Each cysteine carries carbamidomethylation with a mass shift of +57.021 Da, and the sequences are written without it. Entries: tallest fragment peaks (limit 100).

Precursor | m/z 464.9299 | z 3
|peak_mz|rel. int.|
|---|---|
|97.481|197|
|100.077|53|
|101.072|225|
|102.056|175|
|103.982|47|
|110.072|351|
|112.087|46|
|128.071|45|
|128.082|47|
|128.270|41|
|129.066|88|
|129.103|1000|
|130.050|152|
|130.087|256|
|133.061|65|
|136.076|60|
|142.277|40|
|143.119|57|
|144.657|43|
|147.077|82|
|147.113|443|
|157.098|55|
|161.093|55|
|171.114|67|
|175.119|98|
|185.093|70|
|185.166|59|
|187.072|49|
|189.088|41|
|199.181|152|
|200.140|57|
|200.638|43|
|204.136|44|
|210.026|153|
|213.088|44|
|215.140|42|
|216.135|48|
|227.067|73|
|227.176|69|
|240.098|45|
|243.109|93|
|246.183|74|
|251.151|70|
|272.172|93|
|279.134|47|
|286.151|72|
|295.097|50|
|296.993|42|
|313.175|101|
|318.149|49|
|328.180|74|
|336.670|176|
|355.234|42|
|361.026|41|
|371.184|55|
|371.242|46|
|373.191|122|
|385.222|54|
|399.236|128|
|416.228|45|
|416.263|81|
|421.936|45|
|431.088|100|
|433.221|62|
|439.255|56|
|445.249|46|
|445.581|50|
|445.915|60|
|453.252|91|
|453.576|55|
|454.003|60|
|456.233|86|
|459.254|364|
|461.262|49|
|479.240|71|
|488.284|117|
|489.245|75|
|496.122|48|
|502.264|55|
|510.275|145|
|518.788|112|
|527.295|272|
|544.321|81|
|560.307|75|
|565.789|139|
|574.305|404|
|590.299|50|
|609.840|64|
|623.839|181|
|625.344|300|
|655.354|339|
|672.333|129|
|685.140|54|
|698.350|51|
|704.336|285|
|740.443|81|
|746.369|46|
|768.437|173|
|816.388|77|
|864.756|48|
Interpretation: RELQQLHNQVK
Certainty: 99%
Chemical formula: C59H101N21O18
Error: +3.2 ppm
Cleavages seen: 9 of 10
Marked peaks: imm(Q) 101.072, imm(E) 102.056, imm(H) 110.072, imm(R-17) 112.087, y1-18 129.103, y1-17 130.087, y1 147.113, y2 246.183, b2 286.151, y5^2 313.175, b5^2 328.180, a3 371.242, b3 399.236, b7^2 453.252, prec-17^3 459.254, int. HNQV 479.240, y4 488.284, b8^2 510.275, b4 527.295, b9-17^2 565.789, b9^2 574.305, y10-18^2 609.840, b10^2 623.839, y5 625.344, b5 655.354, a6 740.443, b6 768.437

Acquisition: For digestion, trypsin was used. The peptide ions were fragmented by HCD; the mass spectrometer was Q Exactive.